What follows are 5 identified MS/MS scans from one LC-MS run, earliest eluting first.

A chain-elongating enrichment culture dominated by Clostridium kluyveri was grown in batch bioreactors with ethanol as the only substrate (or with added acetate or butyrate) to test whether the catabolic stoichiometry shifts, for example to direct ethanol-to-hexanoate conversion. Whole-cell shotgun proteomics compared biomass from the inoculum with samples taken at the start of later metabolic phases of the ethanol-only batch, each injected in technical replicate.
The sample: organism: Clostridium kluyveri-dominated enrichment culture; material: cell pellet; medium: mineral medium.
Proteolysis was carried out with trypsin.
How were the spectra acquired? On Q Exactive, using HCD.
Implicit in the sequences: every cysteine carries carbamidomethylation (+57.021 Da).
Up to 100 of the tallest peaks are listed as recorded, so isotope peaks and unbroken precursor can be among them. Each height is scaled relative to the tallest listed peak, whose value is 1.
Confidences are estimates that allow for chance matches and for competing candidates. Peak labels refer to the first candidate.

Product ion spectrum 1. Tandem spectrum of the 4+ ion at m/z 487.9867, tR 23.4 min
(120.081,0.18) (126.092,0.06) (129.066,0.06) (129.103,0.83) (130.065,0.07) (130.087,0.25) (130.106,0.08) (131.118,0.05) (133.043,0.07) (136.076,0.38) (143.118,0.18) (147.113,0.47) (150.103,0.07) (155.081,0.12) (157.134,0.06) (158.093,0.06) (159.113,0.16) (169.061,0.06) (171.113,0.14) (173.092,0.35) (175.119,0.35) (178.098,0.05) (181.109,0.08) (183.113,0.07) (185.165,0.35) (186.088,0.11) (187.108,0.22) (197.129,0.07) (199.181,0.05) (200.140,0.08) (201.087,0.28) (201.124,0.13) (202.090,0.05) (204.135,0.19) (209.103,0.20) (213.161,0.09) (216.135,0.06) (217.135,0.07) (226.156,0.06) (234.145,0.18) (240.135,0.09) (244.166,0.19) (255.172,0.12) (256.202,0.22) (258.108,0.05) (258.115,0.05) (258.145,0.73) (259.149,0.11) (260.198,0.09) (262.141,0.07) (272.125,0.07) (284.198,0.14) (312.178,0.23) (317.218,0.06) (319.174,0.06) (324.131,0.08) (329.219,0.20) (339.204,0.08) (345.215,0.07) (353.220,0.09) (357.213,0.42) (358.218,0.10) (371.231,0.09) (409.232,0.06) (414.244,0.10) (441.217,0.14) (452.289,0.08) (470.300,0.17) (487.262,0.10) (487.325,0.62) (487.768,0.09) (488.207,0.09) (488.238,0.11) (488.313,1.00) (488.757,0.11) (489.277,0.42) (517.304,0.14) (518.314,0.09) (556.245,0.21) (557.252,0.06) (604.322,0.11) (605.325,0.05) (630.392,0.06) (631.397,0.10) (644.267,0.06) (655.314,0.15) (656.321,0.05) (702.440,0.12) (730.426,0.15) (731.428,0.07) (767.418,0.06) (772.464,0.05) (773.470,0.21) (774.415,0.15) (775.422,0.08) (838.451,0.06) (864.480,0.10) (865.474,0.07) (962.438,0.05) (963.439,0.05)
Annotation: {"175.119": "y1", "312.178": "y2", "441.217": "y3", "556.245": "y4", "186.088": "y4+++", "655.314": "y5", "962.438": "y8", "213.161": "b2", "258.145": "b7+++", "158.093": "y1-NH3", "185.165": "a2", "324.131": "GEH internal", "136.076": "Imm-Y", "557.252": "y4 isotope", "656.321": "y5 isotope", "963.439": "y8 isotope"}
Proposed peptides:
1) VLGEHVHQSGSYVDEHR: almost certain
Formula: C83H125N27O28 | Theoretical neutral mass: 1947.9187 Da | Bond coverage: 8 of 16

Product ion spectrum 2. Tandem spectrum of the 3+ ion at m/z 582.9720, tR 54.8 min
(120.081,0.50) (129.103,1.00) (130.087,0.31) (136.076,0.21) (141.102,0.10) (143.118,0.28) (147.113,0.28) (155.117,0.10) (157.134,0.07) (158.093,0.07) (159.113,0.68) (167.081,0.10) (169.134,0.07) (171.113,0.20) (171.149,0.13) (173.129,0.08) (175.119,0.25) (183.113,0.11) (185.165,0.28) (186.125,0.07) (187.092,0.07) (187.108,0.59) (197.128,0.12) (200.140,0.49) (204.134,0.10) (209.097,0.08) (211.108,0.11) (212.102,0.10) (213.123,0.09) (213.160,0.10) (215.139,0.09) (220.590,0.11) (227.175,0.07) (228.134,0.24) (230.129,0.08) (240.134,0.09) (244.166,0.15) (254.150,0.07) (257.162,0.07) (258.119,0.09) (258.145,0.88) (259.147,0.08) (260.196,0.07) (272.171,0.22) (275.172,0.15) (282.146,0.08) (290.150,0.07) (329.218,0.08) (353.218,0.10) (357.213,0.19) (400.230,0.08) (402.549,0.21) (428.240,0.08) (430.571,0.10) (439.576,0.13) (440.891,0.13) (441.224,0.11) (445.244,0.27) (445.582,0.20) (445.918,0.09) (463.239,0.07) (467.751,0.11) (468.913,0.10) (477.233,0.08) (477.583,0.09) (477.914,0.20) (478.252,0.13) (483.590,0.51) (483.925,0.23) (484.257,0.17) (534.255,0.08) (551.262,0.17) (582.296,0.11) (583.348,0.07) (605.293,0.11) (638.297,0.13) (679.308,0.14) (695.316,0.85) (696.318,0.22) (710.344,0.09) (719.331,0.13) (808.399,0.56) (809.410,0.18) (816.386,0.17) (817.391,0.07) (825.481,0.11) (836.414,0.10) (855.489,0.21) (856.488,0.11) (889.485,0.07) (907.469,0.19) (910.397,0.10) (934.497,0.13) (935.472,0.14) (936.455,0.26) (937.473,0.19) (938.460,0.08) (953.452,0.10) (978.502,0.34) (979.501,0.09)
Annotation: {"147.113": "y1", "204.134": "y2", "275.172": "y3", "477.233": "y5", "534.255": "y6", "605.293": "y7", "719.331": "y8", "816.386": "y9", "129.103": "y1-H2O", "130.087": "y1-NH3", "186.125": "y2-H2O", "187.108": "y2-NH3", "258.145": "y3-NH3", "187.092": "y4-NH3++", "257.162": "b5-H2O++", "290.150": "AAF internal", "120.081": "Imm-F", "259.147": "y3-NH3 isotope", "817.391": "y9 isotope"}
Proposed peptides:
1) KIAAFGLTEPNAGSDAGK: highly likely
Formula: C76H123N21O26 | Theoretical neutral mass: 1745.8948 Da | Bond coverage: 8 of 17

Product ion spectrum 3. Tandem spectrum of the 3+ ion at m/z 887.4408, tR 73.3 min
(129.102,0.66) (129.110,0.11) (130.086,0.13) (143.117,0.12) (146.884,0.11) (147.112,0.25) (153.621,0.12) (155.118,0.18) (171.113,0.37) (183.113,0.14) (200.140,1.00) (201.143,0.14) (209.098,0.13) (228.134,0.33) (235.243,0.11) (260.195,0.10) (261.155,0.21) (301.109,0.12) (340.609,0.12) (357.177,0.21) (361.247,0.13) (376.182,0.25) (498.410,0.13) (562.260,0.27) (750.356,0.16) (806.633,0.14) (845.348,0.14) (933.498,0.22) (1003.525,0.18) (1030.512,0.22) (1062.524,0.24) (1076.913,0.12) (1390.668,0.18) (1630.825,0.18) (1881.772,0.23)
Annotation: {"147.112": "y1", "260.195": "y2", "361.247": "y3", "933.498": "y8", "1062.524": "y9", "1630.825": "y14", "228.134": "b2", "357.177": "b3", "1030.512": "b9", "750.356": "b13++", "129.102": "y1-H2O", "130.086": "y1-NH3", "200.140": "a2", "201.143": "a2 isotope"}
Proposed peptides:
1) NIESEKDLTPEKDVESEENLTLK: highly likely
Formula: C112H186N28O46 | Theoretical neutral mass: 2659.3076 Da | Bond coverage: 9 of 22

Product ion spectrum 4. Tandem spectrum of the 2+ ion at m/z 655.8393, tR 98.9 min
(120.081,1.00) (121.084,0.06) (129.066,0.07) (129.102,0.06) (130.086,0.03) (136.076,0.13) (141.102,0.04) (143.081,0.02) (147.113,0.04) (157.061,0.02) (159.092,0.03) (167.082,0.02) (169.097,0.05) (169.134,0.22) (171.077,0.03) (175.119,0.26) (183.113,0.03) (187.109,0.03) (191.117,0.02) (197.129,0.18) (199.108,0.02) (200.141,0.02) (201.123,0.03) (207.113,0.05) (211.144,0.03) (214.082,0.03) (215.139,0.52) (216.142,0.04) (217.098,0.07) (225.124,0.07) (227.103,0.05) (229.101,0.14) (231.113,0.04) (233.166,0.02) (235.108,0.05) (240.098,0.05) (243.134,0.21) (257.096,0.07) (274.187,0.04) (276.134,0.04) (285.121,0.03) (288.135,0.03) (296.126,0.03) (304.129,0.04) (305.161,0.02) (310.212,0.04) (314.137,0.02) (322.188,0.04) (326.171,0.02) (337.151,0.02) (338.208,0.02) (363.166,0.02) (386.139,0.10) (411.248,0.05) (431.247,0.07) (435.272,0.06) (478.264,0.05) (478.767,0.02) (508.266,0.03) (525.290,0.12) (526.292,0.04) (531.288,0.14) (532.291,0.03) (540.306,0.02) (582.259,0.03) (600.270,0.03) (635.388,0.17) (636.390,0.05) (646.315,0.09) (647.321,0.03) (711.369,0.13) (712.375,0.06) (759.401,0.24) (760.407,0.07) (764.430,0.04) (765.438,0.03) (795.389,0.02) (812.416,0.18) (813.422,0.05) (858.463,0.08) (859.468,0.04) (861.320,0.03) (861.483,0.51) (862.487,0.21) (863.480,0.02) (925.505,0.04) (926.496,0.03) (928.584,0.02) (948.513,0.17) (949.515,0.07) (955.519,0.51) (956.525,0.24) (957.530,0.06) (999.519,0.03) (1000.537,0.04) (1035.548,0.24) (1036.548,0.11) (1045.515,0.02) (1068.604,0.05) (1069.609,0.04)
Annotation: {"175.119": "y1", "322.188": "y2", "435.272": "y3", "635.388": "y5", "764.430": "y6", "861.483": "y7", "431.247": "y7++", "948.513": "y8", "1035.548": "y9", "129.066": "b2", "276.134": "b3", "363.166": "b4", "305.161": "y2-NH3", "296.126": "SPE-H2O internal", "314.137": "SPE internal", "540.306": "PESIL internal", "120.081": "Imm-F", "121.084": "Imm-F isotope", "636.390": "y5 isotope", "765.438": "y6 isotope", "862.487": "y7 isotope", "949.515": "y8 isotope", "1036.548": "y9 isotope"}
Proposed peptides:
1) GAFSSPESILFR: almost certain
Formula: C60H91N15O18 | Theoretical neutral mass: 1309.6667 Da | Bond coverage: 9 of 11

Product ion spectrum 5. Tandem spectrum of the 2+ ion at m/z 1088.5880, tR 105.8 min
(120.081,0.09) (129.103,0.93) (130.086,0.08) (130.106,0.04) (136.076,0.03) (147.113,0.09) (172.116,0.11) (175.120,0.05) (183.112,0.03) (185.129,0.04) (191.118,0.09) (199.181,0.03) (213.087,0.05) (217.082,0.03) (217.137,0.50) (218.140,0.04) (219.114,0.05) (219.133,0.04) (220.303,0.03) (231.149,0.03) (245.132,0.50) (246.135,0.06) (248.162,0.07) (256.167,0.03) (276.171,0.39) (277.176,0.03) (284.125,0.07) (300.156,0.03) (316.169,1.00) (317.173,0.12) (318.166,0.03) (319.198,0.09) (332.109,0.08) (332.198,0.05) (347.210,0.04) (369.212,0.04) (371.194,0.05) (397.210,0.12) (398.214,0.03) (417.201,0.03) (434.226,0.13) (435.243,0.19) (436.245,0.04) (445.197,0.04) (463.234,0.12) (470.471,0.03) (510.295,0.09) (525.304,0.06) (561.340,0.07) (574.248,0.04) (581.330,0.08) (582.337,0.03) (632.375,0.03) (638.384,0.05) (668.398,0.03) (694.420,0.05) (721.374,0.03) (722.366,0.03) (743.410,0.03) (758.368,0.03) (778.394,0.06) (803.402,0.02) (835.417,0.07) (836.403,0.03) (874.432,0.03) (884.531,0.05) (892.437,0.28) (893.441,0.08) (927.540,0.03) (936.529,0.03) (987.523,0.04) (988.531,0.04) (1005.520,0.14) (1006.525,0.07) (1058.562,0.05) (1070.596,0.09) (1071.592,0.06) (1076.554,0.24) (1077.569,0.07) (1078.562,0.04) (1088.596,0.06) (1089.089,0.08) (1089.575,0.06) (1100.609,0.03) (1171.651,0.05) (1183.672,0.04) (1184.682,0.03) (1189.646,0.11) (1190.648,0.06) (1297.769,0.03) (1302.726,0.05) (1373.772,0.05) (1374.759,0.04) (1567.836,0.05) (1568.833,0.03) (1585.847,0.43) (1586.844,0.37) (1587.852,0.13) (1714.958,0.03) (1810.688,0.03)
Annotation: {"147.113": "y1", "248.162": "y2", "319.198": "y3", "434.226": "y4", "721.374": "y7", "778.394": "y8", "835.417": "y9", "892.437": "y10", "1005.520": "y11", "1076.554": "y12", "1189.646": "y13", "1302.726": "y14", "1373.772": "y15", "1585.847": "y17", "245.132": "b2", "316.169": "b3", "463.234": "b4", "803.402": "b7", "987.523": "b9", "1100.609": "b10", "1171.651": "b11", "129.103": "y1-H2O", "130.086": "y1-NH3", "417.201": "y4-NH3", "874.432": "y10-H2O", "1058.562": "y12-H2O", "1567.836": "y17-H2O", "217.137": "a2", "435.243": "a4", "185.129": "IA internal", "191.118": "AF-CO internal", "213.087": "PD internal", "219.114": "AF internal", "276.171": "FK internal", "284.125": "PDA internal", "300.156": "DAL internal", "332.198": "IAF internal", "347.210": "AFK internal", "397.210": "PDAL internal", "510.295": "PDALI internal", "581.330": "PDALIA internal", "120.081": "Imm-F", "130.106": "y1-H2O isotope", "218.140": "a2 isotope", "246.135": "b2 isotope", "277.176": "FK internal isotope", "317.173": "b3 isotope", "398.214": "PDAL internal isotope", "436.245": "a4 isotope", "582.337": "PDALIA internal isotope", "893.441": "y10 isotope", "988.531": "b9 isotope", "1006.525": "y11 isotope", "1190.648": "y13 isotope", "1568.833": "y17-H2O isotope", "1586.844": "y17 isotope", "1587.852": "y17 2nd isotope"}
Proposed peptides:
1) MIAFKPDALIALGGGSSIDATK: almost certain
Formula: C97H162N24O30S | Theoretical neutral mass: 2175.1609 Da | Bond coverage: 17 of 21